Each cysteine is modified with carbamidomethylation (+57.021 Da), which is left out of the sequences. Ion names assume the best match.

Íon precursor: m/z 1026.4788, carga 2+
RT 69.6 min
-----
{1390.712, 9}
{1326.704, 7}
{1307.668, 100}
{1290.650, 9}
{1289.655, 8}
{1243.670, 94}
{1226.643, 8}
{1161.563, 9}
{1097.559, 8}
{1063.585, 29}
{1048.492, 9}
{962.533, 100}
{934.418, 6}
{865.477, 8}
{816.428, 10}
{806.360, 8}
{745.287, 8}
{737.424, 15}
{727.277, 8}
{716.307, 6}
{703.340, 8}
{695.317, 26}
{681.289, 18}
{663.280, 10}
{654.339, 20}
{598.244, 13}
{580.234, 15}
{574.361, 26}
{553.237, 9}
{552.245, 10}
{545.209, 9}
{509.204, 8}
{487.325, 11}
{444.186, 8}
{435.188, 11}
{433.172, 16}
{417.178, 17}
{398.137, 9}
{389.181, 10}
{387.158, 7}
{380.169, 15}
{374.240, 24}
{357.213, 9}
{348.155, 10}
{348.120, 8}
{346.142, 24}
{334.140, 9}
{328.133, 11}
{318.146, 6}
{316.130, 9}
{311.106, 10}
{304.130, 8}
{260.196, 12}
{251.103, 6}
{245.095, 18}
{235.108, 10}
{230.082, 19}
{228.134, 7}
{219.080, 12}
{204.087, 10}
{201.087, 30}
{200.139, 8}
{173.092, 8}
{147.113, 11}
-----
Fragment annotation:
* 147.113 = y1
* 173.092 = a2
* 200.139 = internal IN-CO
* 201.087 = b2
* 228.134 = internal IN
* 235.108 = internal FS
* 245.095 = internal M(ox)P
* 251.103 = internal SY
* 260.196 = y2
* 311.106 = internal YM(ox)
* 328.133 = internal PM(ox)T-H2O
* 346.142 = internal PM(ox)T
* 348.155 = b3
* 357.213 = y3-NH3
* 374.240 = y3
* 389.181 = internal PGAY
* 398.137 = internal SYM(ox)
* 417.178 = b4-H2O
* 435.188 = b4
* 487.325 = y4
* 545.209 = internal FSYM(ox)
* 574.361 = y5
* 580.234 = b5-H2O
* 598.244 = b5
* 654.339 = y12 2+
* 681.289 = b6-CH4SO
* 727.277 = b6-H2O
* 737.424 = y6
* 745.287 = b6
* 865.477 = y8
* 962.533 = y9
* 1063.585 = y10
* 1243.670 = y12-CH4SO
* 1289.655 = y12-H2O
* 1290.650 = y12-NH3
* 1307.668 = y12
* 1390.712 = y13-CH4SO
Best hit: AEFSYM(ox)PM(ox)TPGAYSINIK, probability 99%
Intensity explained: 74%
Bonds covered: 14 of 17
From protein: Filamin-A (DPMN_032751, A0A9D4RKE0)
Protein's organism: Dreissena polymorpha

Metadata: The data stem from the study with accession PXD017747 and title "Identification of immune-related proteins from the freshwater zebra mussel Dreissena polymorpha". Sample species: Dreissena polymorpha. The sample was digested using trypsin. The mass spectrometer was Q Exactive HF.